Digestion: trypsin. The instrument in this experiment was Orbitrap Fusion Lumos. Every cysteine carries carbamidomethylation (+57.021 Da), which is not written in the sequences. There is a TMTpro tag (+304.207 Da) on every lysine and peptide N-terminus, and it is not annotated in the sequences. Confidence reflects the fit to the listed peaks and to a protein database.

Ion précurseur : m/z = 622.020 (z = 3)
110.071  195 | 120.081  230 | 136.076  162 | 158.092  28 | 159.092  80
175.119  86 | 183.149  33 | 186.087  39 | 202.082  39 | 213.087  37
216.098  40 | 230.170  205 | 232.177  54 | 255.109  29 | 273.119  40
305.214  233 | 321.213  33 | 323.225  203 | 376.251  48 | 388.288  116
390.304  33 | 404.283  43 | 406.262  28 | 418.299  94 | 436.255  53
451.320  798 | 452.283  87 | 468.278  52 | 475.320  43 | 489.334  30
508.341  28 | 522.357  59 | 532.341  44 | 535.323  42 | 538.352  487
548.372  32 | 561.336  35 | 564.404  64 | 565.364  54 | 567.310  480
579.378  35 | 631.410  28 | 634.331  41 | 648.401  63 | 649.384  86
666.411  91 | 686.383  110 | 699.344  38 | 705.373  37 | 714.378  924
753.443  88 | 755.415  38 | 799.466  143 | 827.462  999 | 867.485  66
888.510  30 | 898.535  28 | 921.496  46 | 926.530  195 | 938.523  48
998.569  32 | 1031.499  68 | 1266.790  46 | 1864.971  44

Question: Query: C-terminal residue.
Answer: That is lysine (K).

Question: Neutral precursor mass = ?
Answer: 1863.038 Da, found by subtracting 1.00728 from the m/z and multiplying the difference by 3.

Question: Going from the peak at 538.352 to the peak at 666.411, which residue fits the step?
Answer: They sit 128.059 apart, and that matches glutamine (Q) (residue mass 128.059).

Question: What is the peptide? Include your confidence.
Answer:
1. FDFLVANSQSK | 0.99

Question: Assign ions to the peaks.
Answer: y1 +K (451.320), y2 +S (538.352), y3 +Q (666.411), y4 +S (753.443), y5 +N (867.485), y6 +A (938.523), b1 +F (452.283), b2 +D (567.310), b3 +F (714.378), b4 +L (827.462), b5 +V (926.530), y3-H2O (648.401), y6-NH3 (921.496), a3 (686.383), a4 (799.466), a5 (898.535), AN-CO internal (158.092), AN internal (186.087), NS internal (202.082), SQ internal (216.098), ANS-H2O internal (255.109), ANS internal (273.119), immonium F (120.081), cleaved tag (305.214)

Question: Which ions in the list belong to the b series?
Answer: b1, b2, b3, b4 and b5.